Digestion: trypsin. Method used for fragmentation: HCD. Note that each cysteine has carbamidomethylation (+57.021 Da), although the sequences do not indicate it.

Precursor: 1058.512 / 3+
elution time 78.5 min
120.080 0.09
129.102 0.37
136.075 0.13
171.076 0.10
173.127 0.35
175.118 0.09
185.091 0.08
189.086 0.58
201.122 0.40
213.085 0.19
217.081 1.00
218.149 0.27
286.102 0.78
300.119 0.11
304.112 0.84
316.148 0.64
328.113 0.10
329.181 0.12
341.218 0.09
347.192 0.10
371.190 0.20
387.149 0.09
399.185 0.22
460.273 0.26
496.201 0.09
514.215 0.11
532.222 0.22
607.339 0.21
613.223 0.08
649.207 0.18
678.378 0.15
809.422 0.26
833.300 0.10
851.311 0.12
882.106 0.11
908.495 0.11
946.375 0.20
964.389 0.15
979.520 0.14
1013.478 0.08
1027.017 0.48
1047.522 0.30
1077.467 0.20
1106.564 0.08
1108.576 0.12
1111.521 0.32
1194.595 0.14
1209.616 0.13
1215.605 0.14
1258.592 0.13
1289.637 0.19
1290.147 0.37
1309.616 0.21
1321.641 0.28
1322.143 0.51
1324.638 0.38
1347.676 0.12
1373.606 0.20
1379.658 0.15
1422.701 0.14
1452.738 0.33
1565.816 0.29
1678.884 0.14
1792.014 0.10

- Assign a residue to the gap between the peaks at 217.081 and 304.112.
  A difference of 87.031 is observed; it matches serine (S), residue mass 87.032.

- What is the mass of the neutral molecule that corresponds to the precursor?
  3172.514 Da, from (m/z − 1.00728) × 3.

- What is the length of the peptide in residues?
  A total of 29 residues.

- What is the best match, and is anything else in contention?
  SESLDPDSSM[+15.9949]DTTLILKDTEAVMAFLEAK [firm]

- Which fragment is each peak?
  120.080 -> F immonium; 129.102 -> y1-18; 185.091 -> int DP-28; 189.086 -> a2; 201.122 -> y2-17; 213.085 -> int DP; 217.081 -> b2; 218.149 -> y2; 286.102 -> b3-18; 300.119 -> int PDS; 304.112 -> b3; 316.148 -> int SLD; 328.113 -> int DPD; 329.181 -> y3-18; 347.192 -> y3; 387.149 -> int PDSS; 399.185 -> b4-18; 460.273 -> y4; 514.215 -> b5-18; 532.222 -> b5; 607.339 -> y5; 649.207 -> int PDSSM[+15.9949]D; 678.378 -> y6; 809.422 -> y7; 908.495 -> y8; 979.520 -> y9; 1108.576 -> y10; 1209.616 -> y11; 1215.605 -> y22^2; 1289.637 -> y24-64^2; 1290.147 -> y24-64^2+i; 1321.641 -> y24^2; 1322.143 -> y24^2+i; 1324.638 -> y12; 1452.738 -> y13; 1565.816 -> y14; 1678.884 -> y15

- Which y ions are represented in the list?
  y2, y3, y4, y5, y6, y7, y8, y9, y10, y11, y12, y13, y14, y15, y22 and y24.